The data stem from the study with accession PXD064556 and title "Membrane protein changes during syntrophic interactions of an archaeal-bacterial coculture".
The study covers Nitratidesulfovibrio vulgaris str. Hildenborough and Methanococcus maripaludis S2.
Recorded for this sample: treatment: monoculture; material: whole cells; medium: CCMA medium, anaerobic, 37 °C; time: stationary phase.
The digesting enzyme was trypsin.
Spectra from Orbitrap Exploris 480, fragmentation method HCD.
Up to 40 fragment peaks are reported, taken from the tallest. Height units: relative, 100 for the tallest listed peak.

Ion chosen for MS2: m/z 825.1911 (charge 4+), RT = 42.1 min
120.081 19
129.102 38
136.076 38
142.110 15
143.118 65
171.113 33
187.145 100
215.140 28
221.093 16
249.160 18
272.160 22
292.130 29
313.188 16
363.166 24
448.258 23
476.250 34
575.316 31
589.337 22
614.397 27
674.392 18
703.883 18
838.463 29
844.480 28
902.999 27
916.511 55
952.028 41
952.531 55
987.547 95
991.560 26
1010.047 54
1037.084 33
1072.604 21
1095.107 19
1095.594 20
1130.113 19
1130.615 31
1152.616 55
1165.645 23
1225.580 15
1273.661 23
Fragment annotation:
- 120.081: Imm-F
- 129.102: y1-H2O
- 136.076: Imm-Y
- 143.118: internal AV-CO
- 171.113: internal AV
- 221.093: b2
- 272.160: internal ALS
- 292.130: b3
- 313.188: internal GAAL
- 363.166: b4
- 448.258: a5
- 476.250: b5
- 589.337: b6
- 614.397: y6
- 838.463: y15 2+
- 916.511: y17 2+
- 952.028: y18 2+
- 952.531: y18 2+ isotope
- 987.547: y19 2+
- 1037.084: y20 2+
- 1072.604: y21 2+
- 1130.113: y22 2+
- 1130.615: y22 2+ isotope
- 1165.645: y23 2+
- 1225.580: b12
- 1273.661: y25 2+
Leading candidate: YGAALIYSEADAVAAGVFTTNKVYAHPVALSK [0.90]
Theoretical neutral mass: 3296.7081 Da | Matched intensity: 65% | Backbone bonds with an ion: 15 of 31 | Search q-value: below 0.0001 | Taxon: Methanococcus maripaludis | Precursor neutral mass: 3296.735 Da